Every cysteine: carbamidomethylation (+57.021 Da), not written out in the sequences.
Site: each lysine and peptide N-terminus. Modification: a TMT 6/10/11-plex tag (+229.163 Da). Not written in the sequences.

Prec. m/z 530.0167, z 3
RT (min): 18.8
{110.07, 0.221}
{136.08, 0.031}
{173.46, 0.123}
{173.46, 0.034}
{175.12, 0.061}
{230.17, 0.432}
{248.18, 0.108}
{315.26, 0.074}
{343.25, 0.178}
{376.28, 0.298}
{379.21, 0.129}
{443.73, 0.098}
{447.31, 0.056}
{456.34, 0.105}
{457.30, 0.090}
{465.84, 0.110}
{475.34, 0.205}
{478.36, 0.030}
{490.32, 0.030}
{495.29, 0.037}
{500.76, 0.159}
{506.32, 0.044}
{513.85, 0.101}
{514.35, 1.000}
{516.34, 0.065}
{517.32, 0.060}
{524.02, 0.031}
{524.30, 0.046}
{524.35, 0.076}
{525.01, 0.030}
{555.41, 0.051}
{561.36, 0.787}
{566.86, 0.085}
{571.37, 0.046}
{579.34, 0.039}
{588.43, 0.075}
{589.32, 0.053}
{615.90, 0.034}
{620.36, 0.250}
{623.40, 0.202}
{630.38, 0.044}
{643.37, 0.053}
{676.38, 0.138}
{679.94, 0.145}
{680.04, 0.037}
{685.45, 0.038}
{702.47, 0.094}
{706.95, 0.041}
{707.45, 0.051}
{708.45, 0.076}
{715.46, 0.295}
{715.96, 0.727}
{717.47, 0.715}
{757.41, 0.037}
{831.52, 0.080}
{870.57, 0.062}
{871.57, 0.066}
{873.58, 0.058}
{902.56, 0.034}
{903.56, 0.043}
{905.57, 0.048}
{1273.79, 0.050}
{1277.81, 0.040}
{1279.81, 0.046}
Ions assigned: y1+ +K at 376.28 | y2+ +A at 447.31 | y3+ +N at 561.36 | y4+ +N[Deamidated] at 676.38 | y5++ +K at 517.32 | y6++ +V at 566.86 | y7++ +I at 623.40 | b1+ +I at 343.25 | b2+ +I at 456.34 | b3+ +V at 555.41 | b5++ +KN[Deamidated] at 514.35 | b6++ +N at 571.37 | a1+ at 315.26 | p-H2O+++ at 524.02 | p-NH3+++ at 524.35 | int(IVKN[Deamidated]) at 685.45 | cleaved tag at 230.17
Best match: IIVKN[Deamidated]NAK (confidence 0.99)
Modified residues: deamidation on N5 | Formula: C64[13C]12H133N14[15N]3O18 | Calculated monoisotopic mass: 1587.0328 Da | Precursor mass error: -2.9 ppm | Share of listed intensity explained: 42% | Cleavages seen: 7 of 7 | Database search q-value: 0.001 | Stretches of unproven order: none

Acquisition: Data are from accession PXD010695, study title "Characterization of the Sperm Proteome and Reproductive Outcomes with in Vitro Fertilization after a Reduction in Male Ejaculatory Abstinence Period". Organism(s): Homo sapiens. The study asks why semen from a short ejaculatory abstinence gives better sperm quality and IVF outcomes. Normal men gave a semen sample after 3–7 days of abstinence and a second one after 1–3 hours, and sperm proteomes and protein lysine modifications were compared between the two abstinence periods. Enzyme used for proteolysis: trypsin. Fragment spectra were generated by HCD and measured on Orbitrap Fusion.